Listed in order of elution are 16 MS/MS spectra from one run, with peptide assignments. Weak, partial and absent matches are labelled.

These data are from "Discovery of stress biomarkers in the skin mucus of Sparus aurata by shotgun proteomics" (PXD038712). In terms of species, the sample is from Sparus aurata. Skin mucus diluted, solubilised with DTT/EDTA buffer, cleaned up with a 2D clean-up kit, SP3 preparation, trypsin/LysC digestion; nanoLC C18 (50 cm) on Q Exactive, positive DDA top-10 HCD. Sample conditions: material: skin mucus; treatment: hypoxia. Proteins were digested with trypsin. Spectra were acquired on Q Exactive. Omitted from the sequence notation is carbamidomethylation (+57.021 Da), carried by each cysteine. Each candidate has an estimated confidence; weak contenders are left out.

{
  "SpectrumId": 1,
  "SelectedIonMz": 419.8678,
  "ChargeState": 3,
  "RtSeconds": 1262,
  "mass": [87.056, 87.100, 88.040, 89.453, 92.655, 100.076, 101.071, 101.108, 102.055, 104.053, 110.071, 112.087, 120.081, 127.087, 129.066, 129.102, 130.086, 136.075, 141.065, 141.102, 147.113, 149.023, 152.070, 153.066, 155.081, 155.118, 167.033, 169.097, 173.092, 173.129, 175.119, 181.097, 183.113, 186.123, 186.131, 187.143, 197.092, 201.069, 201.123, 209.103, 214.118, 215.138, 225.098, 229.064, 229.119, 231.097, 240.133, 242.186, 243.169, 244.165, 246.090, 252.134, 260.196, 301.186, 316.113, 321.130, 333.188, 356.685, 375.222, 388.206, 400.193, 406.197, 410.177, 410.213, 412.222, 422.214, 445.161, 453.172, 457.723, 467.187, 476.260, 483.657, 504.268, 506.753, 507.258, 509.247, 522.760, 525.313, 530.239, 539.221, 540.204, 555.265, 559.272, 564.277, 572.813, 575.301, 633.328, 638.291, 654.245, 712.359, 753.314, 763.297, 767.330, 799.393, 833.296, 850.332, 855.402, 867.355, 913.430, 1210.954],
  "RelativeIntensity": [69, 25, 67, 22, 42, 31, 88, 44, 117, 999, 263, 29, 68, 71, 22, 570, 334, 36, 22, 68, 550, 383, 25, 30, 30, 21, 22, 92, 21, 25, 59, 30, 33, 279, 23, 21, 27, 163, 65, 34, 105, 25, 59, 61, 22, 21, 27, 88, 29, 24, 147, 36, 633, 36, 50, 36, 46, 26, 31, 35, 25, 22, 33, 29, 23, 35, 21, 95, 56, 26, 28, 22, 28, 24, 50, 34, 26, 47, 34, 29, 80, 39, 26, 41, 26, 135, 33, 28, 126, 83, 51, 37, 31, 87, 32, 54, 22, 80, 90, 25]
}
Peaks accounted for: none
Ranked matches: unidentified

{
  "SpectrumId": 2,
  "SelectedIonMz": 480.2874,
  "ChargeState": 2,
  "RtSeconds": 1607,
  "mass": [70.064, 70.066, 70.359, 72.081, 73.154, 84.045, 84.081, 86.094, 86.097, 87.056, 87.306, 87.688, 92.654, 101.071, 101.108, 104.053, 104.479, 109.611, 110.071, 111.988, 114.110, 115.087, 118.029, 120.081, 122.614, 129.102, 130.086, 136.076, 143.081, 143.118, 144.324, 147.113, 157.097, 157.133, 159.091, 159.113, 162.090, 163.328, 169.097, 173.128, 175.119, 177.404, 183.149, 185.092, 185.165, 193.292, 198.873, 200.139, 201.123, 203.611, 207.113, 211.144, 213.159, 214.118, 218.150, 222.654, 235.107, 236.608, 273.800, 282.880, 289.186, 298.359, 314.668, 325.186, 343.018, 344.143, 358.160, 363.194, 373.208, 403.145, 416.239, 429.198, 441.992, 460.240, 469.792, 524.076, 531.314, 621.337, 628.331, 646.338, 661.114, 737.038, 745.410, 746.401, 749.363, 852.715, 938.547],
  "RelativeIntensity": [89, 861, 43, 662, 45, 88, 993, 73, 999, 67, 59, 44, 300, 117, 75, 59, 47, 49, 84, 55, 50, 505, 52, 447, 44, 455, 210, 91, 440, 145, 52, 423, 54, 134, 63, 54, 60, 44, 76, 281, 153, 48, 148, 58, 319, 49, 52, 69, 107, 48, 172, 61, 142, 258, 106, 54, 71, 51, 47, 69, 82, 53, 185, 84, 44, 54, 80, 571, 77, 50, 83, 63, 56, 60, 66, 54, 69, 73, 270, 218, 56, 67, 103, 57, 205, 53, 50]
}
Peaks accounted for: none
Ranked matches: unassigned

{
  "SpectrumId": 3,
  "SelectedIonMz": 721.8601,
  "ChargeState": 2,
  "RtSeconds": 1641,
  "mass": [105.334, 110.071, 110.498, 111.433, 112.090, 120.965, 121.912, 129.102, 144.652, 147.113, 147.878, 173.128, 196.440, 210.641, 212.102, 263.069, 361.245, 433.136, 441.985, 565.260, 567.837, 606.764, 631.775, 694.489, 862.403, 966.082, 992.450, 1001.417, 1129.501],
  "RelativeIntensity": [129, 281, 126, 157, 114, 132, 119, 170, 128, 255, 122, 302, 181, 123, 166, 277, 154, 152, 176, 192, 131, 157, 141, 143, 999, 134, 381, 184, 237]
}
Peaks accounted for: none
Ranked matches: no reliable match

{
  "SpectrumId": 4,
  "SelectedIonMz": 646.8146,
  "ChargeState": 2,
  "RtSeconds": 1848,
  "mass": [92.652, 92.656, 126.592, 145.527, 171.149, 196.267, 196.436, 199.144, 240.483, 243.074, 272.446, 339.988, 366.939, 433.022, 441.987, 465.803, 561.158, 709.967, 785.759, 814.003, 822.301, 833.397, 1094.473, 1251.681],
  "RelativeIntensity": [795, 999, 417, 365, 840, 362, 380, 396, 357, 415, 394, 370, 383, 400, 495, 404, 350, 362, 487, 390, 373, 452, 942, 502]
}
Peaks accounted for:
1094.473 → y9
171.149 → a2
833.397 → y7
199.144 → b2
Ranked matches:
1) VVTCAEDETLR (prob. 35%)

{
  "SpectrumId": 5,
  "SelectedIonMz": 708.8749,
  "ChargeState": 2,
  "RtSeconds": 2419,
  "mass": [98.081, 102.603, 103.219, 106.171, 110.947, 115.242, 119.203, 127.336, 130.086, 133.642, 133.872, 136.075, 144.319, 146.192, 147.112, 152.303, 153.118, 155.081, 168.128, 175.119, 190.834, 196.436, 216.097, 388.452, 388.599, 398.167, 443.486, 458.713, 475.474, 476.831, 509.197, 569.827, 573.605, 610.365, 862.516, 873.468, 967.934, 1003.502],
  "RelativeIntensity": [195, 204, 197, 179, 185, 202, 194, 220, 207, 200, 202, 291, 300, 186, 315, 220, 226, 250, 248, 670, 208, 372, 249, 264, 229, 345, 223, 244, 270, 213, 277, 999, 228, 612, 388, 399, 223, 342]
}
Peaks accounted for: none
Ranked matches: unidentified

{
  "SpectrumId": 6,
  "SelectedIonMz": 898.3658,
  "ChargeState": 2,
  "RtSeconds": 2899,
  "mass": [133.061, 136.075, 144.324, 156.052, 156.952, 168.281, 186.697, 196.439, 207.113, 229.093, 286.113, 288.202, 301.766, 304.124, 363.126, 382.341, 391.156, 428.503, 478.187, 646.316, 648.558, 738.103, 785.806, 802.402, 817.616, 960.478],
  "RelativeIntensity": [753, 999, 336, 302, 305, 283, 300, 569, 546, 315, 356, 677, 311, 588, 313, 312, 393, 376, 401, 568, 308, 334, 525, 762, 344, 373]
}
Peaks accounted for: none
Ranked matches: no reliable match

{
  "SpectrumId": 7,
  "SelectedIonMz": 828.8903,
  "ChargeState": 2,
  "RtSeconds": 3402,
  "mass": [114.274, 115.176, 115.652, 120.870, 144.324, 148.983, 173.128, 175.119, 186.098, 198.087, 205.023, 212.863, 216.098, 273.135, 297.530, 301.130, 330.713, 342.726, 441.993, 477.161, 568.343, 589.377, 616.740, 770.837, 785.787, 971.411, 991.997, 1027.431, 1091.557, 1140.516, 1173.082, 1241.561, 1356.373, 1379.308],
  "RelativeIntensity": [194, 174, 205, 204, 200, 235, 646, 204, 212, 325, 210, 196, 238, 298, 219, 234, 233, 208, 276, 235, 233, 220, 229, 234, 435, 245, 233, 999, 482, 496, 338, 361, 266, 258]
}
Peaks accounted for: none
Ranked matches: unknown

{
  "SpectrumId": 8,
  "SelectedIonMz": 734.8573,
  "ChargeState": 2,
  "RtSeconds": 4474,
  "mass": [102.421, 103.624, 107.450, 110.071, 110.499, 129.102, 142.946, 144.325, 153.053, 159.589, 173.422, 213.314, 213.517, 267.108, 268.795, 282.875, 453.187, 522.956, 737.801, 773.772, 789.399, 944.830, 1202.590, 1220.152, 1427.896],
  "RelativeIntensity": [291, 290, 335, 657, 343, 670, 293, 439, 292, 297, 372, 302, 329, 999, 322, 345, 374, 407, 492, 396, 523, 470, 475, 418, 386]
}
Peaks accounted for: none
Ranked matches: no peptide assigned

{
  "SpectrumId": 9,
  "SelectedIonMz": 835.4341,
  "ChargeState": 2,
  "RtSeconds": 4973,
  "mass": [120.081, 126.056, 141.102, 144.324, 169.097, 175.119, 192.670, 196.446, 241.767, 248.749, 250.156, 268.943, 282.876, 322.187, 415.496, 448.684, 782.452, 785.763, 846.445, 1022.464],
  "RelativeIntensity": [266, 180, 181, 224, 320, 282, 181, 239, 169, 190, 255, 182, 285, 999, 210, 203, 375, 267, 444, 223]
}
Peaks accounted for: none
Ranked matches: no peptide assigned

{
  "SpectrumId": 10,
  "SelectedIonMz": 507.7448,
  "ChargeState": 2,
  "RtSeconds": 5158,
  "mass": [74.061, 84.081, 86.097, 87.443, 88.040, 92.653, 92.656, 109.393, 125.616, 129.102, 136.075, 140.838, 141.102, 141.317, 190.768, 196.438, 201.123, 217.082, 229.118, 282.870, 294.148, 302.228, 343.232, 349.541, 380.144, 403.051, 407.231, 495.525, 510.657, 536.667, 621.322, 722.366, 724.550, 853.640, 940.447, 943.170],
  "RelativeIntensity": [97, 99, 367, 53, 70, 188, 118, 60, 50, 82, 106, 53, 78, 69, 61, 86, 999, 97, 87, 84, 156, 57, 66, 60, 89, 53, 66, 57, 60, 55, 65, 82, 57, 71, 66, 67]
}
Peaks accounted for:
86.097 → L/I immonium
294.148 → y2
136.075 → Y immonium
84.081 → K-NH3 immonium
217.082 → b2
129.102 → y1-H2O
407.231 → y3
343.232 → y3-CH4SO
Ranked matches:
1) SEVYELM[Oxidation]K (prob. 45%)

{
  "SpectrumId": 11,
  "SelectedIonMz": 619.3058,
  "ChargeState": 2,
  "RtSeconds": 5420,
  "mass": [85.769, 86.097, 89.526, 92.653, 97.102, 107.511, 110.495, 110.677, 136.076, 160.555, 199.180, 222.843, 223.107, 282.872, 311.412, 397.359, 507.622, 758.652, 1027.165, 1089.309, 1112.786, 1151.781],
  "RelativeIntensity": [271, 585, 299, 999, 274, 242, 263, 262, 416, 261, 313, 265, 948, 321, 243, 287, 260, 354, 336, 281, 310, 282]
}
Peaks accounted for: none
Ranked matches: unassigned

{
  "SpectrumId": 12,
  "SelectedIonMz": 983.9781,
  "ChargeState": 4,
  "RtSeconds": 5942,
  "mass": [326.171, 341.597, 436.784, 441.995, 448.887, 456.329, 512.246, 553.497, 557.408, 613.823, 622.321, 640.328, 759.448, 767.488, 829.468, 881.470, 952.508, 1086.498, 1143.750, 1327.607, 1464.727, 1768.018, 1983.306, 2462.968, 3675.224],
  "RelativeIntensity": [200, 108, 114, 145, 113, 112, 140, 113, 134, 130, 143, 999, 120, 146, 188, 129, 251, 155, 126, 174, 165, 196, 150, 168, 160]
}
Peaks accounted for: none
Ranked matches: no confident match

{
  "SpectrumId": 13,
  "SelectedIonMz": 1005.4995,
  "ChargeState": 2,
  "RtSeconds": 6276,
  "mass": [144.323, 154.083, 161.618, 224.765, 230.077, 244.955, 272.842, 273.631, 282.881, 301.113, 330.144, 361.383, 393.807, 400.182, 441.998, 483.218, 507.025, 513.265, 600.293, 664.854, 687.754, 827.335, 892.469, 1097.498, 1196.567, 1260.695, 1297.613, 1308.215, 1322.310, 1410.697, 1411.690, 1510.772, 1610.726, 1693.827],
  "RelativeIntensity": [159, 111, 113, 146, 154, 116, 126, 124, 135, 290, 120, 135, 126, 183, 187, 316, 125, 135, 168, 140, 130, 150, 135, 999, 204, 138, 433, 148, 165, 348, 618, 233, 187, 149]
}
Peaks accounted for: none
Ranked matches: unknown

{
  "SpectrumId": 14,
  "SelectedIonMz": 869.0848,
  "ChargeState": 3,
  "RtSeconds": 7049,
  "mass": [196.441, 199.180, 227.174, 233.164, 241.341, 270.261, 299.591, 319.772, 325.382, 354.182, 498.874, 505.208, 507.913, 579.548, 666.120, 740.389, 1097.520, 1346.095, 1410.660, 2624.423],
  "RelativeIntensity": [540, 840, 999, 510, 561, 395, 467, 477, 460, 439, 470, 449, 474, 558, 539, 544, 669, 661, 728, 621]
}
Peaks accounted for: none
Ranked matches: none found

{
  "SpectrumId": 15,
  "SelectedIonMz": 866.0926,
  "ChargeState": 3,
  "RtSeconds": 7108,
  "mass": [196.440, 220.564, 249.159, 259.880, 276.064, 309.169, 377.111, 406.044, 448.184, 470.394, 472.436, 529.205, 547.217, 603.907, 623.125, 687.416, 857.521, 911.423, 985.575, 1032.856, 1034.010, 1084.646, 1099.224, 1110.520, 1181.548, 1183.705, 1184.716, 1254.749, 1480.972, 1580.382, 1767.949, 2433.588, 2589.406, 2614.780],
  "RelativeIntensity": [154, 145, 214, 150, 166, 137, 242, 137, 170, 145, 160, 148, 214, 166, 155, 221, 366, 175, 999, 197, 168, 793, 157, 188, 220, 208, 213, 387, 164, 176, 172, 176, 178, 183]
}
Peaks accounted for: none
Ranked matches: unidentified

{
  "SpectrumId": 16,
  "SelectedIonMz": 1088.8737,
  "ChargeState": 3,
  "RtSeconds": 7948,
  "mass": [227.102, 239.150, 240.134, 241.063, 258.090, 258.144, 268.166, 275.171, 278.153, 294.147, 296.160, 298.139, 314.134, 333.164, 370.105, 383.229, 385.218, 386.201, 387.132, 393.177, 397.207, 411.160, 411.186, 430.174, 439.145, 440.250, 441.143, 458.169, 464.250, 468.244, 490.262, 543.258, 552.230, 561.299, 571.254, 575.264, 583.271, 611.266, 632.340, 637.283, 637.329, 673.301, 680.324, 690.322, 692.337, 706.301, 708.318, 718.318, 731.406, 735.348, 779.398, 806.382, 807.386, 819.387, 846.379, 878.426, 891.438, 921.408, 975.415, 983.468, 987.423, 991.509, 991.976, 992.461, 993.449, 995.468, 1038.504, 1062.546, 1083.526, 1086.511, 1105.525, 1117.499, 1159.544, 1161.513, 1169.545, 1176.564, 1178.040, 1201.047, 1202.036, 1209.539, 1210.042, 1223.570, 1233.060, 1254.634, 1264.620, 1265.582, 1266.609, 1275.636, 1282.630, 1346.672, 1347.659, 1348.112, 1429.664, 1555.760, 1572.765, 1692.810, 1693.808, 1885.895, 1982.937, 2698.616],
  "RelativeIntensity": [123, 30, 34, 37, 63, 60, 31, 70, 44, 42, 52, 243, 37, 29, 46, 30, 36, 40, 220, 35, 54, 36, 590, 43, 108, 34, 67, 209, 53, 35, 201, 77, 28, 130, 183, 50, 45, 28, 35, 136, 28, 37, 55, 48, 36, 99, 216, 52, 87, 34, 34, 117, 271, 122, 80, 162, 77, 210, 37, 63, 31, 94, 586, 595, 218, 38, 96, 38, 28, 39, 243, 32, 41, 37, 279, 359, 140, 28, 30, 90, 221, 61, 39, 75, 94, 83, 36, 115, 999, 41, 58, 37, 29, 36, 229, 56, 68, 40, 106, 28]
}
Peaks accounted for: none
Ranked matches: none found